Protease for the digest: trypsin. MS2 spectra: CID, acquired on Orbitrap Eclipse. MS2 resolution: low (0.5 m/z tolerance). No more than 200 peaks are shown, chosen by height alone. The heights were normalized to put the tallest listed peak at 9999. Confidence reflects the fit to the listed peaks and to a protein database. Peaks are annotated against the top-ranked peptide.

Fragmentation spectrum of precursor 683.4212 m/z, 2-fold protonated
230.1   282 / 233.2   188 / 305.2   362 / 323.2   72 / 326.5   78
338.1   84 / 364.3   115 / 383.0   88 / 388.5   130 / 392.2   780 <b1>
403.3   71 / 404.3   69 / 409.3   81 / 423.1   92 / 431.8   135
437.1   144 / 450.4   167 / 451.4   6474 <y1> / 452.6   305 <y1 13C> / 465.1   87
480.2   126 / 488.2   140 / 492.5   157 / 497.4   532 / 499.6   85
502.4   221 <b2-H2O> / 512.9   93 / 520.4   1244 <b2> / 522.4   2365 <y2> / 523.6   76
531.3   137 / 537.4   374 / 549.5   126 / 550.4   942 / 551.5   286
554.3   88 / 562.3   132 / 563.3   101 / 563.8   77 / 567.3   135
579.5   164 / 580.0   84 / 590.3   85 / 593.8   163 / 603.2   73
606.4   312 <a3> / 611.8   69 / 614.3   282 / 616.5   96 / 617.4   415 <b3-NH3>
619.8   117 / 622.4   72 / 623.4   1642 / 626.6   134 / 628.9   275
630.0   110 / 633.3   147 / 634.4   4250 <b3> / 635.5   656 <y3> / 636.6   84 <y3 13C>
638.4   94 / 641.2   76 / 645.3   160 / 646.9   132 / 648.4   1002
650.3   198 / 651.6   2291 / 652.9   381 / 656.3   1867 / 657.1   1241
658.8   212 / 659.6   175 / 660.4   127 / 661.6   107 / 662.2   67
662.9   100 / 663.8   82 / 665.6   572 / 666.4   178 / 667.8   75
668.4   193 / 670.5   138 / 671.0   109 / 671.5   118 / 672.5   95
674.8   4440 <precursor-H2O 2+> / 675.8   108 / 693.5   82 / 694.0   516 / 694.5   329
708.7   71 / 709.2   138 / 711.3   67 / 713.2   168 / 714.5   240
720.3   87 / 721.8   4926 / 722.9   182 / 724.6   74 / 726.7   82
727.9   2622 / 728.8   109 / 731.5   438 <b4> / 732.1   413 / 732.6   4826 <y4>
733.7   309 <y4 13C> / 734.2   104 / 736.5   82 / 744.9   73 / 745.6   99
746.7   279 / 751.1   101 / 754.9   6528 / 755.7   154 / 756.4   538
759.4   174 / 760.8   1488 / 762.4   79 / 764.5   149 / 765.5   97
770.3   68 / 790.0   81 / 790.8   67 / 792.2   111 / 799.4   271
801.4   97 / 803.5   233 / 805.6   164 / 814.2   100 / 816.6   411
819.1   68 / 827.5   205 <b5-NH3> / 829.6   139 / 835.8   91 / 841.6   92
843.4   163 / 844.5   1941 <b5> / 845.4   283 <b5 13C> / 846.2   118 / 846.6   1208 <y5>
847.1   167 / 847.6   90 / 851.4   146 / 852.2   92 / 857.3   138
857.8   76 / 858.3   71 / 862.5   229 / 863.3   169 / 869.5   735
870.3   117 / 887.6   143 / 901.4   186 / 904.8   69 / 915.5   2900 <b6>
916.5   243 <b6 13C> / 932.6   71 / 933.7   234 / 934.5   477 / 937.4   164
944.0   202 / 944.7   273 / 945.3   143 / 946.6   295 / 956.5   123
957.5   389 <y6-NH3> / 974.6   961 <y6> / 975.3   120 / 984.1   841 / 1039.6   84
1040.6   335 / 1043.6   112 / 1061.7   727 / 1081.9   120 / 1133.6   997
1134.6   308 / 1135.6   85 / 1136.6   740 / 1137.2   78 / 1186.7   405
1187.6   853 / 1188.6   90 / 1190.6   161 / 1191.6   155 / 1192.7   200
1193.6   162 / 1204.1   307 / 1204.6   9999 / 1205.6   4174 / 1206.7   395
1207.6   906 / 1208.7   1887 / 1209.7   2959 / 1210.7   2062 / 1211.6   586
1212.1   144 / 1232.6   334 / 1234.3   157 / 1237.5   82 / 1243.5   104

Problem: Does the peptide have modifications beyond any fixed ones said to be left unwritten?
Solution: Yes, modified as follows: a TMTpro tag on the N-terminus and a TMTpro tag on K7.

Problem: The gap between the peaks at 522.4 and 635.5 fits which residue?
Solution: The gap comes to 113.1. The residue that fits is leucine or isoleucine (L/I), residue mass 113.1.

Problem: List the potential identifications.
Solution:
- [+304.2071]-SQNPLAK[+304.2071], probability 99%

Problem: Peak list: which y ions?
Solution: y1, y2, y3, y4, y5 and y6.

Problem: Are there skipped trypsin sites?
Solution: No.

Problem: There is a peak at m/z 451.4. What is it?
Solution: The peak at m/z 451.4 comes from y1, that is, the last residue (K), charge 1+.

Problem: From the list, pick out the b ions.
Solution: b1, b2, b3, b4, b5 and b6.